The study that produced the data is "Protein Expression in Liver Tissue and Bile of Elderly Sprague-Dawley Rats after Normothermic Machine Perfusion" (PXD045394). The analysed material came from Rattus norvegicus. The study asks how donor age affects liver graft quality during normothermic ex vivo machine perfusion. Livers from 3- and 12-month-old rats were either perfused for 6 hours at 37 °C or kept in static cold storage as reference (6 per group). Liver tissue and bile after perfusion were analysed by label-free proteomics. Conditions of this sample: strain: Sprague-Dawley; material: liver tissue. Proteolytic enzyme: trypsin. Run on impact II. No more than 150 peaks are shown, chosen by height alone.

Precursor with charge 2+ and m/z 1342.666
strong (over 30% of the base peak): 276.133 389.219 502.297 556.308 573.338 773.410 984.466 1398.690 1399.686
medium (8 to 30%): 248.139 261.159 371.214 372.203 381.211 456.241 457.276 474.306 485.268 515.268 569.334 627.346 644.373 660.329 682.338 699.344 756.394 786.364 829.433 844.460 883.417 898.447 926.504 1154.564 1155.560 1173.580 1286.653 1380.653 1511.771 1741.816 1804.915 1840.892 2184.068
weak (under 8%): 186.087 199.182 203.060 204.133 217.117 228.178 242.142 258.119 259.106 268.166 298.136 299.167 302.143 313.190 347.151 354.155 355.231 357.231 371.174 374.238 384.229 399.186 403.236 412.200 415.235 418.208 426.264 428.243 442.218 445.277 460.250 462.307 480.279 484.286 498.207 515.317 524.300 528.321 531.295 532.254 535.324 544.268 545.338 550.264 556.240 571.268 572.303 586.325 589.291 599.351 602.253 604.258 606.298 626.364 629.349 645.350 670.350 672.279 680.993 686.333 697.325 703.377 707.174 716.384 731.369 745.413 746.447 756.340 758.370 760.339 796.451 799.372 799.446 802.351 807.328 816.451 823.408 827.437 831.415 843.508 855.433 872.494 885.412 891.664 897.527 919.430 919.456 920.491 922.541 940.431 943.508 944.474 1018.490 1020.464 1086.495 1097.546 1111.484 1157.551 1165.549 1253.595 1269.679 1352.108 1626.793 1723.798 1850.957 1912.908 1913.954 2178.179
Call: QFLLAAEAVDDIPFGITSNSDVFSK 99%
Modified residues: none
Calculated monoisotopic mass: 2683.3381 Da
Explained intensity: 61%
Bonds covered: 18 of 24
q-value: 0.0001
Protein's organism: Rattus norvegicus
Precursor neutral mass: 2683.317 Da
Residues whose order the peaks leave open: Q1-F2, P13-F14, S18-N19, S20-D21, F23-K25
Peak assignments:
- 217.117: y2-NH3
- 248.139: a2
- 258.119: b2-H2O
- 259.106: b2-NH3
- 261.159: FL internal
- 276.133: b2
- 371.214: b3-H2O
- 381.211: y3
- 389.219: b3
- 415.235: IPFG internal
- 445.277: FLLA internal
- 474.306: a4
- 480.279: y4
- 484.286: b4-H2O
- 485.268: b4-NH3
- 502.297: b4
- 556.308: b5-NH3
- 573.338: b5
- 626.364: b6-H2O
- 627.346: b6-NH3
- 644.373: b6
- 682.338: y6
- 756.394: y14^2
- 773.410: b7
- 827.437: b8-NH3
- 844.460: b8
- 883.417: y8
- 926.504: b9-NH3
- 943.508: b9
- 984.466: y9
- 1097.546: y10
- 1154.564: y11
- 1155.560: b11-H2O
- 1173.580: b11
- 1286.653: b12
- 1380.653: y13-H2O
- 1398.690: y13
- 1399.686: y13 iso1
- 1511.771: y14
- 1626.793: y15
- 1723.798: y16-H2O
- 1741.816: y16
- 1840.892: y17